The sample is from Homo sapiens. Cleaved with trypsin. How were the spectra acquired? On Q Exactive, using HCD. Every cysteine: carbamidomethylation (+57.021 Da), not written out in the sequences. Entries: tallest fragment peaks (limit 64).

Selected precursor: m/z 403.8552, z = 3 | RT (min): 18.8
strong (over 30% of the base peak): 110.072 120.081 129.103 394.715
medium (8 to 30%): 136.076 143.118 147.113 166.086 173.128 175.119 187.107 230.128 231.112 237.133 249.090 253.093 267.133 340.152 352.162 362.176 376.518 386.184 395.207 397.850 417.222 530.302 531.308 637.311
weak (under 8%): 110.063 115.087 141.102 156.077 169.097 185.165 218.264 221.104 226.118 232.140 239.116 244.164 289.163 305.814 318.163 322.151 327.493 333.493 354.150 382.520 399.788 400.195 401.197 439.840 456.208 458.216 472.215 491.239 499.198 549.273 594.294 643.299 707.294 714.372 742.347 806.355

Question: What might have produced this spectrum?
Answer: HDVM[+15.9949]AHVHTF - confident

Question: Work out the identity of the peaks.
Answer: H immonium at 110.072, F immonium at 120.081, y1 at 166.086, b2 at 253.093, y2 at 267.133, b3 at 352.162, b6++ at 354.150, parent-CH4SO+++ at 382.520, y3-H2O at 386.184, parent-H2O+++ at 397.850, b8++ at 472.215, b4 at 499.198, b6-CH4SO at 643.299, b6 at 707.294, b7 at 806.355

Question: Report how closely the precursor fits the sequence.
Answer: The m/z calculates to 403.8538, so the error is +3.4 ppm.